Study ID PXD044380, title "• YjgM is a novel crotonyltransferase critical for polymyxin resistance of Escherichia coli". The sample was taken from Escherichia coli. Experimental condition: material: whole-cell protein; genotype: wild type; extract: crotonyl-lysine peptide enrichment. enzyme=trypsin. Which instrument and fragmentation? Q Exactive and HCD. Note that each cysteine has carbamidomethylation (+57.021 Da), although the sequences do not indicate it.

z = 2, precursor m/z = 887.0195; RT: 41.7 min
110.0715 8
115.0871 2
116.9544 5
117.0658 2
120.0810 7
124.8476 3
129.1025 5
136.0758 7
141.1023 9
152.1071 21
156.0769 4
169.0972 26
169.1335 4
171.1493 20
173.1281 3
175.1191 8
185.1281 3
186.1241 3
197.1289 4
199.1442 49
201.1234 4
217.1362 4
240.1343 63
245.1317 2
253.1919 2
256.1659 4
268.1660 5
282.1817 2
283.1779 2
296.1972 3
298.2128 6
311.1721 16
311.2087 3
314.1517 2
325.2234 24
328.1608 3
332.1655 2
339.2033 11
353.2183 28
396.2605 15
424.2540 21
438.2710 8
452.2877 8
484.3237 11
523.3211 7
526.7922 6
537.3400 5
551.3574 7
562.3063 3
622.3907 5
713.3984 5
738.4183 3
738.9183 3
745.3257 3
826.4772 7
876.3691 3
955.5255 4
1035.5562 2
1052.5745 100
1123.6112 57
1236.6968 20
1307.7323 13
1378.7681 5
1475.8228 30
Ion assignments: 175.1191 y1, 484.3237 y3, 713.3984 y5, 826.4772 y6, 955.5255 y7, 1052.5745 y8, 526.7922 y8²⁺, 1123.6112 y9, 562.3063 y9²⁺, 1236.6968 y10, 1307.7323 y11, 1378.7681 y12, 1475.8228 y13, 738.4183 y13²⁺, 199.1442 b2, 298.2128 b3, 537.3400 b6, 1035.5562 y8-NH3, 171.1493 a2, 141.1023 internal PA-CO, 169.0972 internal PA, 169.1335 internal VP-CO, 185.1281 internal AI, 197.1289 internal VP, 240.1343 internal PAA, 256.1659 internal AAI, 268.1660 internal VPA, 282.1817 internal IAP, 296.1972 internal VVP, 339.2033 internal VPAA, 353.2183 internal PAAI, 424.2540 internal PAAIA, 738.9183 y13²⁺ 13C
Best hit: VVVPAAIAPEINDK(+68.03)IR
ID confidence: confident, 99%
Competing matches: nothing close
Mods: crotonylation on K14
Calculated monoisotopic mass: 1772.0196 Da
Precursor mass error: +2.7 ppm
Matched intensity: 74%
Cleavages seen: 12 of 15
Protein: D-alanine--D-alanine ligase A (ddlA, P0A6J9)
Residues: 268-283
Taxon: Escherichia coli
Precursor neutral mass: 1772.024 Da
Residues whose order the peaks leave open: N12-D13, K14-I15